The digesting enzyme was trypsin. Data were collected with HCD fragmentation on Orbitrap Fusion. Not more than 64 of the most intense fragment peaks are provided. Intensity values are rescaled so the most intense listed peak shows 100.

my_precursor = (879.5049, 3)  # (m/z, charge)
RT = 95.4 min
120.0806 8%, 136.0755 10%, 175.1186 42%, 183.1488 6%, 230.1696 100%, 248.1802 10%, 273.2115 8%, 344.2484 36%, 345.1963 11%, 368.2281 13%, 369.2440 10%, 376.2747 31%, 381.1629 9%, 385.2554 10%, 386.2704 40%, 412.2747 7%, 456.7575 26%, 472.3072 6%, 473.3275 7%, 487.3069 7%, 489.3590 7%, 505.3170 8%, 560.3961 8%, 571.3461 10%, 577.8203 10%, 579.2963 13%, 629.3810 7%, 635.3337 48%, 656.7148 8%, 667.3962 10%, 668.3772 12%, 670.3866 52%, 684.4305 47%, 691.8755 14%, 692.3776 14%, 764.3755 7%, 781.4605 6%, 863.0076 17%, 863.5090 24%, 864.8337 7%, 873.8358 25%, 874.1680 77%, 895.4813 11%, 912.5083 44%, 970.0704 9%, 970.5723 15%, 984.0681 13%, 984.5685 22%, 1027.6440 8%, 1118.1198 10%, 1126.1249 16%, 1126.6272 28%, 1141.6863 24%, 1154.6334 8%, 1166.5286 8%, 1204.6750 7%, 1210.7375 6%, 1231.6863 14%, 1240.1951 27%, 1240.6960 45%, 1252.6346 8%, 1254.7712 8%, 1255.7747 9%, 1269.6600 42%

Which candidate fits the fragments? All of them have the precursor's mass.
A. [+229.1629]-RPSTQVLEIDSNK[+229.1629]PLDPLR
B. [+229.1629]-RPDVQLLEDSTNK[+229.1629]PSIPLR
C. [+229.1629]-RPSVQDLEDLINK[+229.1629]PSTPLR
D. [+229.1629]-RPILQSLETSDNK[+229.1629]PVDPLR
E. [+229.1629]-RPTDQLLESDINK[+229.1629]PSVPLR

Chosen: C ([+229.1629]-RPSVQDLEDLINK[+229.1629]PSTPLR).

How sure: 0.99
Peak identities: 175.1186 is y1 +R, 385.2554 is y3 +PL, 670.3866 is y6 +PST, 1027.6440 is y7 +K[+229.1629], 1141.6863 is y8 +N, 571.3461 is y8²⁺, 1254.7712 is y9 +I, 684.4305 is y10²⁺ +L, 863.0076 is y13²⁺ +LED, 1126.1249 is y18²⁺, 386.2704 is b1 +[+229.1629]-R, 912.5083 is b6, 456.7575 is b6²⁺, 1154.6334 is b8 +LE, 577.8203 is b8²⁺, 1269.6600 is b9 +D, 635.3337 is b9²⁺, 691.8755 is b10²⁺ +L, 984.0681 is b13²⁺ +INK[+229.1629], 1126.6272 is b16²⁺ +PST, 368.2281 is y3-NH3, 505.3170 is y7-H2O²⁺, 895.4813 is b6-NH3, 1252.6346 is b9-NH3, 1118.1198 is b16-NH3²⁺, 873.8358 is prec-NH3³⁺, 472.3072 is internal NK[+229.1629], 230.1696 is tag ion, 692.3776 is b10²⁺ M+1, 863.5090 is y13²⁺ M+1, 874.1680 is prec-NH3³⁺ M+1, 984.5685 is b13²⁺ M+1, 1255.7747 is y9 M+1